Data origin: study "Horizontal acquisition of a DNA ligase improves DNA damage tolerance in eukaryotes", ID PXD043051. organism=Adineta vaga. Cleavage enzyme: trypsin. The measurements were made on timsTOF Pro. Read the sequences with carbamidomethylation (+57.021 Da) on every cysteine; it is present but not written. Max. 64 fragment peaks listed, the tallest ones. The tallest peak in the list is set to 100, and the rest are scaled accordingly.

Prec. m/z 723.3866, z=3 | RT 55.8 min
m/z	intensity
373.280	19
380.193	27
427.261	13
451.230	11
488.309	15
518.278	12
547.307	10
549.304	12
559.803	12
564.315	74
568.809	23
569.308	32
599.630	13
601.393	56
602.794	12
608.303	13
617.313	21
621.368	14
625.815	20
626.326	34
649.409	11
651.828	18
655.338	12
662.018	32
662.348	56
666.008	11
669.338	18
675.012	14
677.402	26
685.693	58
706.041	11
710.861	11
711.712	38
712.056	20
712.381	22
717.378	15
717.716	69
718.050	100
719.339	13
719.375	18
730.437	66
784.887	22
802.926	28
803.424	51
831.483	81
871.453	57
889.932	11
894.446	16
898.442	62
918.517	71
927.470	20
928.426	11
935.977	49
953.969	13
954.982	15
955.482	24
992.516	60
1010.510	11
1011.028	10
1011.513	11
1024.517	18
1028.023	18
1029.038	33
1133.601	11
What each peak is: 373.280 is y3+ +LIK; 488.309 is y4+ +D; 601.393 is y5+ +L; 730.437 is y6+ +E; 831.483 is y7+ +T; 918.517 is y8+ +S; 1133.601 is y10+ +TN; 802.926 is y14++; 871.453 is y15++ +H; 935.977 is y16++ +E; 992.516 is y17++ +I; 662.018 is y17+++; 685.693 is y18+++ +A; 427.261 is b4+; 564.315 is b5+ +H; 677.402 is b6+ +I; 518.278 is b9++ +KDD; 568.809 is b10++ +T; 669.338 is b12++ +NS; 898.442 is b16++; 954.982 is b17++ +L; 1011.513 is b18++ +I; 927.470 is y16-NH3++; 559.803 is b10-H2O++; 617.313 is b11-NH3++; 710.861 is b13-H2O++; 889.932 is b16-NH3++; 649.409 is a6+; 717.378 is precursor-H2O+++; 717.716 is precursor-NH3+++; 380.193 is internal IEH; 451.230 is internal AIEH; 662.348 is y17+++ isotope; 718.050 is precursor-NH3+++ isotope; 803.424 is y14++ isotope; 955.482 is b17++ isotope
Putative peptide: IAIEHIKDDTNSTELDLIK
Match confidence: 0.99
Other contenders: -
Calculated mass: 2167.1372 Da | Precursor error: +0.3 ppm | Explained intensity: 72% | Bond coverage: 16 of 18 | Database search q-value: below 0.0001 | Neutral mass: 2167.138 Da